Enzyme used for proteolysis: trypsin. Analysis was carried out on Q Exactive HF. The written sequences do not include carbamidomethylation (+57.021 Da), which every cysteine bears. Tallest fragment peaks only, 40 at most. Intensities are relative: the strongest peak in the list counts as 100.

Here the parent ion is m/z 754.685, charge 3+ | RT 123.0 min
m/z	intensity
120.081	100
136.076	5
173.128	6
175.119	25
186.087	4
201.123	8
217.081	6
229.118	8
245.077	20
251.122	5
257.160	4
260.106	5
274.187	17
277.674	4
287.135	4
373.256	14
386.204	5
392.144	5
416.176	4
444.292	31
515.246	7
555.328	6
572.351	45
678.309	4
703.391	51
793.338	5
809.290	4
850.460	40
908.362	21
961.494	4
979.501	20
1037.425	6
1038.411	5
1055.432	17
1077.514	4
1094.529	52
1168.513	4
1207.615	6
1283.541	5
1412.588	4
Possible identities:
* VTGQEYDDFIDEFMQAVVR (0.99)
Formula: C100H148N24O34S; Calculated monoisotopic mass: 2261.0310 Da; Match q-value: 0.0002
Fragment annotation:
  120.081 Imm-F
  136.076 Imm-Y
  173.128 a2
  175.119 y1
  186.087 internal-GQ
  201.123 b2
  217.081 internal-DE-CO
  229.118 internal-ID
  245.077 internal-DE
  257.160 y2-NH3
  260.106 internal-MQ
  274.187 y2
  287.135 internal-TGQ
  373.256 y3
  386.204 b4
  392.144 internal-DEF
  416.176 internal-TGQE
  444.292 y4
  515.246 b5
  555.328 y5-NH3
  572.351 y5
  678.309 b6
  703.391 y6
  793.338 b7
  850.460 y7
  908.362 b8
  961.494 y8-H2O
  979.501 y8
  1037.425 b9-H2O
  1038.411 b9-NH3
  1055.432 b9
  1094.529 y9
  1168.513 b10
  1207.615 y10
  1283.541 b11
  1412.588 b12